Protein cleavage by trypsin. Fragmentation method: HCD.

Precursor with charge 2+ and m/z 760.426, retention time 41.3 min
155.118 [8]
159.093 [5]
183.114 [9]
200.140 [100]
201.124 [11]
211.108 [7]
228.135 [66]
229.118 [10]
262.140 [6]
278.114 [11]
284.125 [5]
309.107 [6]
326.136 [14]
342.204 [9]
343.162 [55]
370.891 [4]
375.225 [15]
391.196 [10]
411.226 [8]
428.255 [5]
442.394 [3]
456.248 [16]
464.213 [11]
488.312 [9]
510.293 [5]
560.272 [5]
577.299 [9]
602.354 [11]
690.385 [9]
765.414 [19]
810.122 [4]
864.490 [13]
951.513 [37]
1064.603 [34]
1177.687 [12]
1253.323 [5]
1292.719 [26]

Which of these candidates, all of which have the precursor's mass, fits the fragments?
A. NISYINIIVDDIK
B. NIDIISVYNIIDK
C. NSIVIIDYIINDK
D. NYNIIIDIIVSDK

It's B: NIDIISVYNIIDK. The number of matched b and y ions is 3 for A, 13 for B, 3 for C and 2 for D.

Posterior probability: 99%
Peak identities: 183.11 -> internal IS-H2O, 200.14 -> a2, 201.12 -> internal IS, 211.11 -> b2-NH3, 228.14 -> b2, 229.12 -> internal ID, 262.14 -> y2, 278.11 -> internal YN, 326.14 -> b3-NH3, 342.20 -> internal IDI, 343.16 -> b3, 375.23 -> y3, 428.26 -> a4, 456.25 -> b4, 464.21 -> internal SVYN, 488.31 -> y4, 602.35 -> y5, 765.41 -> y6, 864.49 -> y7, 951.51 -> y8, 1064.60 -> y9, 1177.69 -> y10, 1292.72 -> y11